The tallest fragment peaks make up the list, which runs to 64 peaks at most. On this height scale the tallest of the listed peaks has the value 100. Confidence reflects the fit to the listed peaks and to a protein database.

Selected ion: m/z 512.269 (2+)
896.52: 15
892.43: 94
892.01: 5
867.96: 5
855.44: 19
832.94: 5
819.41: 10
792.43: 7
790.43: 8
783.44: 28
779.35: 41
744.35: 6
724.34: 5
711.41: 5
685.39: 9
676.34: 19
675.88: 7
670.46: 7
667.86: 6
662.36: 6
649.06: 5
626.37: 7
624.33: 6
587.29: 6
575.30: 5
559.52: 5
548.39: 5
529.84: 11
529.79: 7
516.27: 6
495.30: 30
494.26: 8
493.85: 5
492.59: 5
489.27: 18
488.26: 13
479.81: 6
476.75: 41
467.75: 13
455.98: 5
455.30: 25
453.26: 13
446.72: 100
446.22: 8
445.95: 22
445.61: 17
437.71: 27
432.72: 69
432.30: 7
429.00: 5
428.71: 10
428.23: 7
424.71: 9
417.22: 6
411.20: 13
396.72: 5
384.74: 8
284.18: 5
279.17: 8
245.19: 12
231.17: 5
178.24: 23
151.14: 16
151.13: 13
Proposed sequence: APYRSTCLL 99%
Chemical formula: C45H74N12O13S; Bond coverage: 7 of 8; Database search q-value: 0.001; Source protein: FACT complex subunit SPT16 (SUPT16H, Q9Y5B9); Protein positions: 809-817; Species: Homo sapiens; Precursor neutral mass: 1022.523 Da; Order taken from the database: Y3-R4
Fragment matches:
- b8 2+, 446.72
- b8, 892.43
- b7, 779.35
- y8 2+, 476.75
- b8-H2O 2+, 437.71
- y7, 855.44
- b6, 676.34
- b4, 488.26
- y8-H2O 2+, 467.75
- y2, 245.19
- internal PYR, 417.22
- b5, 575.30

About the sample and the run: This sample is of Homo sapiens origin. The sample: material: CD34-enriched hematopoietic progenitor cells from mobilized blood; clinical group: benign (no hematological malignancy); extract: HLA class I peptides (W6/32 immunoaffinity); method: nano-LC-MS/MS, Orbitrap Fusion Lumos, CID, positive. Prep note: protease digestion skipped. The fragmentation method was CID.